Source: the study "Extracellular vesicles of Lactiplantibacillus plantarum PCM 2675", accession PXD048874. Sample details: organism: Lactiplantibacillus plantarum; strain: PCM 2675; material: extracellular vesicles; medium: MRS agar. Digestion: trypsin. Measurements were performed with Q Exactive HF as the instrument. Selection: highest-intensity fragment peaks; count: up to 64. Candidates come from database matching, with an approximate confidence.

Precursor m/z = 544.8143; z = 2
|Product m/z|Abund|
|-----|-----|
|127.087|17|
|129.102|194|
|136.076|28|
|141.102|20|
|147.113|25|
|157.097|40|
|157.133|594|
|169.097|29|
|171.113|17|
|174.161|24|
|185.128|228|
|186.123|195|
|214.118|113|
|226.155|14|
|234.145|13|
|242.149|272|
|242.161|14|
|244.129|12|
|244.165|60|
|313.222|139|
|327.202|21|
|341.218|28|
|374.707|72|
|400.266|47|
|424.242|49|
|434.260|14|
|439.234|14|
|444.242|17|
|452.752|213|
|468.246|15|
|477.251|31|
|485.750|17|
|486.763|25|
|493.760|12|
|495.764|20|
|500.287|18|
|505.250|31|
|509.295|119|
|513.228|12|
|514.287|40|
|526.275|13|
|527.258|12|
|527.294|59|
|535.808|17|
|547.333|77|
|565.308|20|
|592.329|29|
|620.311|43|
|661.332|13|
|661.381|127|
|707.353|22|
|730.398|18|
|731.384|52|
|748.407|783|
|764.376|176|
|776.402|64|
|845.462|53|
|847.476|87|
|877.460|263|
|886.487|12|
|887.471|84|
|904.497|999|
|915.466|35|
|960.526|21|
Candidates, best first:
1) AIGVSNFRPK	99%
Mods: none
Calculated mass: 1087.6138 Da
Error: +0.2 ppm
Share of listed intensity explained: 76%
Bonds covered: 9 of 9
Fragment annotation: {"147.113": "y1", "244.165": "y2", "400.266": "y3", "547.333": "y4", "661.381": "y5", "748.407": "y6", "374.707": "y6^2", "847.476": "y7", "424.242": "y7^2", "904.497": "y8", "452.752": "y8^2", "509.295": "y9^2", "185.128": "b2", "242.149": "b3", "341.218": "b4", "845.462": "b8", "129.102": "y1-H2O", "226.155": "y2-H2O", "730.398": "y6-H2O", "731.384": "y6-NH3", "886.487": "y8-H2O", "887.471": "y8-NH3", "444.242": "y8-NH3^2", "500.287": "y9-H2O^2", "157.133": "a2", "313.222": "a4", "535.808": "parent-H2O^2", "157.097": "internal-GV", "171.113": "internal-IG", "244.129": "internal-GVS", "505.250": "internal-SNFR"}